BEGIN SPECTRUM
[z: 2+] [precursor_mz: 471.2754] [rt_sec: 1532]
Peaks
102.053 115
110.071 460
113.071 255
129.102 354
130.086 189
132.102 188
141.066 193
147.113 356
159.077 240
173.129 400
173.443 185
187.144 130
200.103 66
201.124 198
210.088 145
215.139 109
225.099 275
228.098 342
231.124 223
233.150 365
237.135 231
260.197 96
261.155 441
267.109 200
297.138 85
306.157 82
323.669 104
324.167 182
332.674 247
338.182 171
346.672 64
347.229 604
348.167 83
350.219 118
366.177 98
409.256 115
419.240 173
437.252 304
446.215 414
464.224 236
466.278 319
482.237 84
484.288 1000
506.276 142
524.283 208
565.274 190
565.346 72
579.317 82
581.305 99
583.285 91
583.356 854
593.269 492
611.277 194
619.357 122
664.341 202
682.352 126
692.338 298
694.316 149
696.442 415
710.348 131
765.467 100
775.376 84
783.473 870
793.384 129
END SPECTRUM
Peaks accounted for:
147.113: y1
260.197: y2
347.229: y3
484.288: y4
583.356: y5
696.442: y6
783.473: y7
159.077: b2
682.352: b7
129.102: y1-H2O
130.086: y1-NH3
466.278: y4-H2O
565.346: y5-H2O
765.467: y7-H2O
141.066: b2-H2O
228.098: b3-H2O
664.341: b7-H2O
332.674: b7-H2O++
173.129: internal-SL-CO
201.124: internal-SL
225.099: internal-HS
237.135: internal-VH
306.157: internal-VHS-H2O
324.167: internal-VHS
338.182: internal-HSL
350.219: internal-LVH
437.252: internal-SLVH
110.071: immonium H
Possible identities:
1. GTSLVHSLK (prob. 99%)
Modified residues: none; Chemical formula: C41H72N12O13; Calculated monoisotopic mass: 940.5342 Da; Share of listed intensity explained: 59%; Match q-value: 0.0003; From protein: Protein Jade-1 (JADE1, Q6IE81); Residues whose order the peaks leave open: G1-T2

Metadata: The sample was obtained from Homo sapiens. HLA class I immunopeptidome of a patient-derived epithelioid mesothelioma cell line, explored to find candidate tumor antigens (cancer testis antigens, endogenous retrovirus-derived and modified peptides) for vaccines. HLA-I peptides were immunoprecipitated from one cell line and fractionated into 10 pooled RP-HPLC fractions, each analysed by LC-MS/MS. Peptides analyzed as is, no protease digest. Recorded on Orbitrap Fusion.